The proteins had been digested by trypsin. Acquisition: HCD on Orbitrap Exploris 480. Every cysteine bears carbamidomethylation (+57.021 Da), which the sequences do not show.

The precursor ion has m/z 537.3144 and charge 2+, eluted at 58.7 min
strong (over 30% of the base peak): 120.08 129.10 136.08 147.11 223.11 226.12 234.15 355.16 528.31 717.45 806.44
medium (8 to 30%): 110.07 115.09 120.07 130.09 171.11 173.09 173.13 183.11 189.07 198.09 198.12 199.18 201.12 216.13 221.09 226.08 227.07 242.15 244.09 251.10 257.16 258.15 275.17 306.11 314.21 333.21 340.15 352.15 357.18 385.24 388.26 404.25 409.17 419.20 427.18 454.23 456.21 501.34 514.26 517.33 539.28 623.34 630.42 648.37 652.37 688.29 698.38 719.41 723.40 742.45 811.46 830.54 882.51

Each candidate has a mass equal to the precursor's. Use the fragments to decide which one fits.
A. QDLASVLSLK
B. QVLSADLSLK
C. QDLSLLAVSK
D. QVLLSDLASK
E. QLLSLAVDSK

Final answer: C, QDLSLLAVSK.

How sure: high, 99%
Ions assigned:
147.11: y1
234.15: y2
333.21: y3
404.25: y4
517.33: y5
630.42: y6
717.45: y7
830.54: y8
244.09: b2
357.18: b3
129.10: y1-H2O
130.09: y1-NH3
216.13: y2-H2O
226.08: b2-H2O
227.07: b2-NH3
340.15: b3-NH3
427.18: b4-NH3
539.28: b5-H2O
652.37: b6-H2O
723.40: b7-H2O
528.31: precursor-H2O^2
258.15: internal-AVS
314.21: internal-LSL
385.24: internal-SLLA
Probably co-isolated: SYTPQEVSAM(ox)ILQK, 3+, precursor 537.61. Ions: b2 251.10, y2 275.17, b3 352.15, y3 388.26, y4 501.34, y5 648.37, y6 719.41, y7 806.44